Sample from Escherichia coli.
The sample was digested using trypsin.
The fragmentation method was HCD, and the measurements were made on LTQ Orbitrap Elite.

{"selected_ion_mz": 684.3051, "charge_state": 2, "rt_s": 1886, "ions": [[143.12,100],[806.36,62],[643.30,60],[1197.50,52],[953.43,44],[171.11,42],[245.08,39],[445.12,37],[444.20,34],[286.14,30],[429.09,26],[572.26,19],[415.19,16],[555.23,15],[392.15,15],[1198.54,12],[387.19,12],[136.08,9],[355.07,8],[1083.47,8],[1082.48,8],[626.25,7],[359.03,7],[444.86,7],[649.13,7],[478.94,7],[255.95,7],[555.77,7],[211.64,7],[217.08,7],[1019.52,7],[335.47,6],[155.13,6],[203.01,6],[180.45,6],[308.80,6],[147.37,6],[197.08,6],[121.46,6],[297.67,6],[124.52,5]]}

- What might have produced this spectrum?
  GIDEFYAQC(+57.02)EK(+8.01)
Match confidence: 99%

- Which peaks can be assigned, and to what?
  136.08 = imm Y; 143.12 = a2+; 155.13 = y1+; 171.11 = b2+; 217.08 = int(DE-CO); 245.08 = int(DE); 286.14 = b3+; 387.19 = a4+; 392.15 = int(DEF); 415.19 = b4+; 444.20 = y3+; 555.23 = y4-NH3+; 572.26 = y4+; 643.30 = y5+; 806.36 = y6+; 953.43 = y7+; 1082.48 = y8+; 1083.47 = y8+ isotope; 1197.50 = y9+

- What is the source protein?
  Tryptophan synthase alpha chain (trpA, Q8X7B5), residues 110 to 120.

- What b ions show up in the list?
  b2, b3 and b4.

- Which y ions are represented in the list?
  y1, y3, y4, y5, y6, y7, y8 and y9.

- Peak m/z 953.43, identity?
  The peak at m/z 953.43 is the ion y7+, which here means the last 7 residues (FYAQCEK), charge 1+.